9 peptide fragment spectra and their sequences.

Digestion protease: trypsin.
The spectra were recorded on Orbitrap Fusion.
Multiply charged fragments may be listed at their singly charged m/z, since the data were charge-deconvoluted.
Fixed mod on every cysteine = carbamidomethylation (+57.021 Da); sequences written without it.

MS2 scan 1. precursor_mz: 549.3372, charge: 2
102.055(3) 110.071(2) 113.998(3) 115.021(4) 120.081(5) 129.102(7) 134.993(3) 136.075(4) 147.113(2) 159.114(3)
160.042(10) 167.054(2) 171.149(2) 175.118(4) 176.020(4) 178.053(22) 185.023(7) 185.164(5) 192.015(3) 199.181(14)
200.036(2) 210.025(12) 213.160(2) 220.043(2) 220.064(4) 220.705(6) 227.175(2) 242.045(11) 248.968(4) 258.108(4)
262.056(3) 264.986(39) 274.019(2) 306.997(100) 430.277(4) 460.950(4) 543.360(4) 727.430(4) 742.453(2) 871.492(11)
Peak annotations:
199.181	a2
871.492	y8
175.118	y1
430.277	y4
543.360	y5
102.055	immonium E
227.175	b2
742.453	y7
Peptide call: IIEQALAIAR
Confidence: 90%
Modified residues: none
Chemical formula: C49H88N14O14
Mass error: -0.5 ppm
Intensity explained: 13%
Observed mass: 1096.660 Da

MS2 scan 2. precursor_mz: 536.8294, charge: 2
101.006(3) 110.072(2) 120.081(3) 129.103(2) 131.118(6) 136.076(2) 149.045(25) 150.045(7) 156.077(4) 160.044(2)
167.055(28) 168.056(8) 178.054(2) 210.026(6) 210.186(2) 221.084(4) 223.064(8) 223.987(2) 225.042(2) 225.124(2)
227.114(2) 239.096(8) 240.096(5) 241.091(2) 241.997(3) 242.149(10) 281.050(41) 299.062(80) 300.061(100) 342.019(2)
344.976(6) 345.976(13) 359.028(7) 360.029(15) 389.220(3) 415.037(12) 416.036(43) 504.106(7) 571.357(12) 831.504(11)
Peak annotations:
571.357	y5
831.504	y7
242.149	b2
389.220	b3
120.081	immonium F
225.124	b2-NH3
Peptide call: LQFIPVVTR
Confidence: 90%
Modified residues: none
Chemical formula: C51H85N13O12
Mass error: +0.2 ppm
Intensity explained: 8%
Observed mass: 1071.644 Da

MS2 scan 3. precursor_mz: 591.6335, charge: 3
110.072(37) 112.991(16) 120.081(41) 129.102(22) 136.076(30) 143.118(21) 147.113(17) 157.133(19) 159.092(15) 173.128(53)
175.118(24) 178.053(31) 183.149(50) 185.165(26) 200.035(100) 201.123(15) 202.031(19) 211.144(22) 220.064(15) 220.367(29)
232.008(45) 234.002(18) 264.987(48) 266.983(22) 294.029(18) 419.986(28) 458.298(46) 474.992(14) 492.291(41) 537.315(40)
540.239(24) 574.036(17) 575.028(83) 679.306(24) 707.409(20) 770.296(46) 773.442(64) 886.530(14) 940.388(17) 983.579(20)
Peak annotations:
770.296	y6
110.072	immonium H
136.076	immonium Y
175.118	y1
540.239	y4
157.133	a2
940.388	y8
Peptide call: LALEHGLVGLDDDYSR
Confidence: 90%
Modified residues: none
Chemical formula: C77H121N21O27
Mass error: +2.6 ppm
Intensity explained: 16%
Observed mass: 1771.879 Da

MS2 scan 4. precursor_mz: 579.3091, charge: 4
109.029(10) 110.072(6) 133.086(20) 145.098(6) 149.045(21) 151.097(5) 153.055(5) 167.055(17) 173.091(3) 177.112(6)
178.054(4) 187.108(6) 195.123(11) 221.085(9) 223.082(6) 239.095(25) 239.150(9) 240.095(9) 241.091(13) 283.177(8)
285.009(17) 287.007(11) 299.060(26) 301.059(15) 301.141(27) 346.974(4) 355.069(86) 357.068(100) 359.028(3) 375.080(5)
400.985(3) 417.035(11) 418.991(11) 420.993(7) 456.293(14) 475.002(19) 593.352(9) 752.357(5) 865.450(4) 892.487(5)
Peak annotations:
456.293	y4
593.352	y5
145.098	a2
110.072	immonium H
892.487	y8
752.357	b8
865.450	b9
173.091	b2
Peptide call: TANLHTGGILEDVTDALHPALR
Confidence: 90%
Modified residues: none
Chemical formula: C100H164N30O33
Mass error: -0.2 ppm
Intensity explained: 9%
Observed mass: 2313.207 Da

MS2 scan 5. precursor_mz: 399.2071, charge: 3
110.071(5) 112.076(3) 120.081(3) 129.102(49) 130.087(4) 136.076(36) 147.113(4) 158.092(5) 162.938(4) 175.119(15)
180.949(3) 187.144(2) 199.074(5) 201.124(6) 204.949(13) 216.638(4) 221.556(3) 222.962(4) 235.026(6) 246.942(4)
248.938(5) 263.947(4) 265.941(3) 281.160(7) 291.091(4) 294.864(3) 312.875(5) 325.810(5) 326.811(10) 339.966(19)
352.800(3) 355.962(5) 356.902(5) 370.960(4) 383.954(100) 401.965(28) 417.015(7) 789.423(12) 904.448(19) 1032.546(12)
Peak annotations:
136.076	immonium Y
904.448	y7
175.119	y1
1032.546	y8
789.423	y6
281.160	y4++
158.092	y1-NH3
216.638	y3++
Peptide call: YKDLDETRR
Confidence: 98%
Modified residues: none
Chemical formula: C50H82N16O18
Mass error: +0.1 ppm
Intensity explained: 25%
Observed mass: 1194.599 Da

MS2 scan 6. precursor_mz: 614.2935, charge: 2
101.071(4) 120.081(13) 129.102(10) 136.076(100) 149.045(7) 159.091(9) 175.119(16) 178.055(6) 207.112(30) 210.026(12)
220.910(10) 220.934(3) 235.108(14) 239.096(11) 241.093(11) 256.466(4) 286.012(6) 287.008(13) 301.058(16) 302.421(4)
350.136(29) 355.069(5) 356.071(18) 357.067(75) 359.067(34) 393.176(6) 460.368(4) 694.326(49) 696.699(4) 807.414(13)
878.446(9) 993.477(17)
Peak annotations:
136.076	immonium Y
694.326	y5
207.112	a2
350.136	b3
993.477	y8
175.119	y1
235.108	b2
807.414	y6
120.081	immonium F
878.446	y7
159.091	immonium W
Peptide call: YADAIGFWER
Confidence: 99%
Modified residues: none
Chemical formula: C58H78N14O16
Mass error: +0.3 ppm
Intensity explained: 53%
Observed mass: 1226.572 Da

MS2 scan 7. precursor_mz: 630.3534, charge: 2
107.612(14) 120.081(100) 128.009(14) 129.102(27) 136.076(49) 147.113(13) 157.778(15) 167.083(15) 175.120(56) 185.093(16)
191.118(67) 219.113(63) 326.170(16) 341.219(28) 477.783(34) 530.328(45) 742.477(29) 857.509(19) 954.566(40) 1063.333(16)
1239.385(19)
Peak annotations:
120.081	immonium F
191.118	a2
219.113	b2
175.120	y1
530.328	y4
954.566	y8
477.783	y8++
742.477	y6
857.509	y7
185.093	internal SP
326.170	internal PDL
167.083	internal SP-H2O
Peptide call: AFSPDLVEIIR
Confidence: 99%
Modified residues: none
Chemical formula: C58H94N14O17
Mass error: +0.1 ppm
Intensity explained: 72%
Observed mass: 1258.692 Da

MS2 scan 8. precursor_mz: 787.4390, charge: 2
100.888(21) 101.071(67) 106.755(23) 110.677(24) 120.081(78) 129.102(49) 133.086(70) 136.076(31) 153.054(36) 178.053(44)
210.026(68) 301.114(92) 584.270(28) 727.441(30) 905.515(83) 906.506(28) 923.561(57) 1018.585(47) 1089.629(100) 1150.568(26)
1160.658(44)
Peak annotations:
1089.629	y10
301.114	b3
905.515	y8
101.071	immonium Q
1018.585	y9
1160.658	y11
136.076	immonium Y
Peptide call: DGQLAALGNALYVLR
Confidence: 90%
Modified residues: none
Chemical formula: C70H116N20O21
Mass error: +0.7 ppm
Intensity explained: 44%
Observed mass: 1572.863 Da

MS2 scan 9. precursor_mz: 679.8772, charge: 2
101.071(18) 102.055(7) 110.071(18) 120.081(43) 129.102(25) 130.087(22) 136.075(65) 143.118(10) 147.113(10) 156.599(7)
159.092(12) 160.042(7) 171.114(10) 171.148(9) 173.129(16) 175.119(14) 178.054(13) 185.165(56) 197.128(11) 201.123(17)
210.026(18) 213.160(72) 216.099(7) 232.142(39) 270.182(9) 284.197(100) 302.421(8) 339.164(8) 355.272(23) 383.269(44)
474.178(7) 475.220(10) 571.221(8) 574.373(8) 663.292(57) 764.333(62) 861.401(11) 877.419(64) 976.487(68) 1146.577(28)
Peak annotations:
284.197	b3
213.160	b2
976.487	y10
877.419	y9
764.333	y8
663.292	y7
185.165	a2
383.269	b4
232.142	y2
1146.577	y12
355.272	a4
175.119	y1
475.220	y5
143.118	internal AV-CO
171.114	internal AV
270.182	internal AVV
Peptide call: VLAVVLTGMGADGR
Confidence: 99%
Modified residues: none
Chemical formula: C58H103N17O18S
Mass error: +0.8 ppm
Intensity explained: 64%
Observed mass: 1357.740 Da